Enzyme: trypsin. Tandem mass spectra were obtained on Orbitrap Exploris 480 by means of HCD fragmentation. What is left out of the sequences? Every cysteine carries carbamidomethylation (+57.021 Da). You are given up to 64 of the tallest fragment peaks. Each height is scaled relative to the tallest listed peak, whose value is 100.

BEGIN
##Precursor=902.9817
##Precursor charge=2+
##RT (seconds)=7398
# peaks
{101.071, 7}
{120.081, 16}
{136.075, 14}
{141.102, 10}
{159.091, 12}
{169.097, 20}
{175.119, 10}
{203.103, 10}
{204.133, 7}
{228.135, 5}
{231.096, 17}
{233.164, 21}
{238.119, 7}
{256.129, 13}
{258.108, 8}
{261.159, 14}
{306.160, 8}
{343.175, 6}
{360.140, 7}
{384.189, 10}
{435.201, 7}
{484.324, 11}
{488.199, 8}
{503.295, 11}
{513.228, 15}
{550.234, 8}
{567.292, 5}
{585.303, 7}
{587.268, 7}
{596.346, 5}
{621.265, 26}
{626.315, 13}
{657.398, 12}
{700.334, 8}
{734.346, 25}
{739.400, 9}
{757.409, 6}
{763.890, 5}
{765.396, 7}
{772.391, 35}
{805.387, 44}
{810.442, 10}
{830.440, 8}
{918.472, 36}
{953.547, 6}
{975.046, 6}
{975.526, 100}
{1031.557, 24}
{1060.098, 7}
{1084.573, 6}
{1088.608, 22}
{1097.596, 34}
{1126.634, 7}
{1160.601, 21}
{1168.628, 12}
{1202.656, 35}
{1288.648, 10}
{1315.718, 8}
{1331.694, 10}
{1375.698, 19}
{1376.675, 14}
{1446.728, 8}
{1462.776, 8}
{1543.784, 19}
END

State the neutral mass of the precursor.
Computed: 1803.949 Da. Method: (m/z − 1.00728) × 2.

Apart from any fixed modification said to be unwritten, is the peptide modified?
Nope.

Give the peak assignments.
{"y9": 975.526, "y11": 1202.656, "y10": 1088.608, "immonium F": 120.081, "int(GPT)": 256.129, "y5": 503.295, "y1": 175.119, "b8": 830.440, "y12": 1315.718, "b7-NH3": 700.334, "int(GPT-H2O)": 238.119, "y7": 765.396, "b6-H2O": 585.303, "y14^2": 757.409}

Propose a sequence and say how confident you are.
SFGPTLNLPIFDGGTLR
Match confidence: 99%